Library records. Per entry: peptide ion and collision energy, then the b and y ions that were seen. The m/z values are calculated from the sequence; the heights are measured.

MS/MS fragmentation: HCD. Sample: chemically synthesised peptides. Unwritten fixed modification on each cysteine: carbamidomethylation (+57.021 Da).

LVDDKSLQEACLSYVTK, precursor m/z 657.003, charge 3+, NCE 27
147.113 (2805) y1+
213.160 (4033) b2+
248.160 (1271) y2+
450.245 (933) b8++
514.767 (896) b9++
550.285 (840) b10++
597.324 (2154) y5+
656.334 (748) y11++
658.341 (4001) b6+
710.408 (1058) y6+
763.898 (1081) y13++
821.411 (1549) y14++
870.439 (4516) y7+
878.925 (9999) y15++
928.459 (3078) y16++
941.476 (1644) y8+
1070.519 (1903) y9+
1198.577 (868) y10+

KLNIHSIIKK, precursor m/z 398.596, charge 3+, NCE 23
147.113 (3269) y1+
242.186 (1087) b2+
251.192 (68) y4++
275.208 (793) y2+
294.708 (980) y5++
303.690 (3100) b5++
347.206 (1572) b6++
356.229 (230) b3+
363.237 (1008) y6++
388.292 (1426) y3+
403.748 (917) b7++
419.779 (432) y7++
460.290 (776) b8++
469.313 (1405) b4+
476.801 (2815) y8++
501.376 (1032) y4+
524.337 (3027) b9++
533.343 (9999) y9++
588.408 (3828) y5+
606.372 (560) b5+
693.404 (190) b6+
725.467 (524) y6+
806.488 (507) b7+
838.551 (139) y7+
919.572 (1083) b8+

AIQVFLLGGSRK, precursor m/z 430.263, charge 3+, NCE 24
147.113 (71) y1+
185.128 (1577) b2+
224.137 (42) y4++
252.648 (310) y5++
303.214 (33) y2+
309.190 (524) y6++
313.187 (553) b3+
365.732 (507) y7++
390.246 (80) y3+
412.255 (234) b4+
439.266 (1511) y8++
447.267 (457) y4+
488.801 (2946) y9++
504.289 (3794) y5+
552.830 (9999) y10++
559.324 (334) b5+
609.372 (536) y11++
617.373 (1977) y6+
672.408 (199) b6+
730.457 (880) y7+
877.525 (1418) y8+
976.594 (126) y9+

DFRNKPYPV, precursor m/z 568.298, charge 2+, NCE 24
215.139 (7826) y2+
378.202 (232) y3+
379.701 (123) b6++
419.204 (145) b3+
461.233 (1335) b7++
475.255 (643) y4+
509.759 (1577) b8++
510.785 (9999) y8++
533.247 (167) b4+
661.342 (1650) b5+
717.393 (151) y6+
758.394 (227) b6+
921.458 (7328) b7+

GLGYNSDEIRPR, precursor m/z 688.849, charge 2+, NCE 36
171.113 (5439) b2+
175.119 (3444) y1+
228.134 (5307) b3+
272.172 (9535) y2+
393.217 (902) y6++
428.273 (1183) y3+
436.733 (1489) y7++
493.754 (2863) y8++
541.357 (3208) y4+
575.286 (3640) y9++
603.797 (9999) y10++
660.339 (2798) y11++
670.399 (4982) y5+
707.299 (614) b7+
785.426 (1317) y6+
872.458 (2405) y7+
986.501 (2885) y8+
1105.527 (2152) b10+
1206.586 (1507) y10+

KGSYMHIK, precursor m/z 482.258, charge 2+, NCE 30
147.113 (5364) y1+
186.124 (582) b2+
260.197 (2434) y2+
352.663 (2576) b6++
397.256 (1335) y3+
409.205 (269) b7++
418.210 (684) y7++
528.296 (827) y4+
567.260 (1402) b5+
691.360 (812) y5+
704.318 (4750) b6+
778.392 (2276) y6+
817.403 (3284) b7+
835.413 (9999) y7+

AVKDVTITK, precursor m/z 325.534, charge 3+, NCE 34
147.113 (5356) y1+
171.113 (992) b2+
181.126 (120) y3++
207.621 (219) b4++
231.650 (86) y4++
248.160 (9999) y2+
299.208 (308) b3+
307.679 (44) b6++
361.245 (2486) y3+
402.745 (247) y7++
414.235 (2668) b4+
462.292 (1168) y4+
513.303 (874) b5+
561.361 (293) y5+
614.351 (196) b6+
676.388 (792) y6+
804.483 (135) y7+

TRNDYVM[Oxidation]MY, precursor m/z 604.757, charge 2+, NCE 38
182.081 (3820) y1+
258.156 (593) b2+
313.122 (1644) y2+
325.648 (257) b5++
372.199 (243) b3+
375.182 (203) b6++
448.700 (164) b7++
460.157 (211) y3+
487.226 (7812) b4+
650.289 (9306) b5+
749.358 (9999) b6+
896.393 (3337) b7+
1027.434 (210) b8+

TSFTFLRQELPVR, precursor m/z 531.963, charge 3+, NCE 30
175.119 (718) y1+
186.124 (70) y3++
189.087 (1803) b2+
336.155 (99) b3+
371.240 (699) y3+
449.267 (382) y7++
484.324 (636) y4+
505.809 (1033) y8++
579.343 (2795) y9++
613.367 (254) y5+
629.867 (6435) y10++
703.401 (9999) y11++
746.917 (3474) y12++

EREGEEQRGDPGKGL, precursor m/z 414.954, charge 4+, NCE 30
132.102 (638) y1+
143.579 (103) b2++
189.123 (925) y2+
236.150 (5854) y5++
286.151 (1144) b2+
317.218 (1881) y3+
374.240 (4060) y4+
400.225 (780) y8++
415.194 (1312) b3+
464.254 (2427) y9++
471.293 (9999) y5+
472.215 (2705) b4+
509.238 (472) b14+++
509.922 (253) y14+++
528.775 (1859) y10++
536.244 (330) b9++
593.297 (193) y11++
593.758 (3361) b10++
601.258 (2457) b5+
670.795 (182) b12++
730.300 (258) b6+